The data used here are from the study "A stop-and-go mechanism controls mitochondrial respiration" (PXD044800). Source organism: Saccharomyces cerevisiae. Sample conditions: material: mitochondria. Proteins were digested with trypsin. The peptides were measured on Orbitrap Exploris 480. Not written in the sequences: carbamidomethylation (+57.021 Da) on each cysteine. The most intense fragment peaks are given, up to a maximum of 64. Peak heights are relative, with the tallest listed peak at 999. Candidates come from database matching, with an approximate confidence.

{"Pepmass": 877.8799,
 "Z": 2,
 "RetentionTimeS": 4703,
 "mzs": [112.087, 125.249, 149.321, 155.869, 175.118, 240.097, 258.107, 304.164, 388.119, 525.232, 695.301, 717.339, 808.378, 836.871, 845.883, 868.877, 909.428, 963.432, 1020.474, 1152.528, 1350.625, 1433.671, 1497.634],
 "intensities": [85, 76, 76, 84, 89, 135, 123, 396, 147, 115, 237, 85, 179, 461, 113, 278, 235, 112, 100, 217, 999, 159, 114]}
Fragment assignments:
m/z 1350.63: y11
m/z 304.16: y2
m/z 868.88: parent-18^2
m/z 695.30: y5
m/z 909.43: y7
m/z 1152.53: y9
m/z 808.38: y6
m/z 388.12: b3-17
m/z 240.10: b2-18
m/z 258.11: b2
m/z 1497.63: y12
m/z 845.88: parent-64^2
m/z 1020.47: y8-17
m/z 175.12: y1
m/z 112.09: immonium R-17
Leading candidate: QEM(ox)PTDQTIEFDER (very strong, 99%)
Modifications: oxidation on M3
Calculated monoisotopic mass: 1753.7465 Da
Error: -0.7 ppm
Cleavages seen: 8 of 13
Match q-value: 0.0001
Species: Saccharomyces cerevisiae
Neutral mass: 1753.745 Da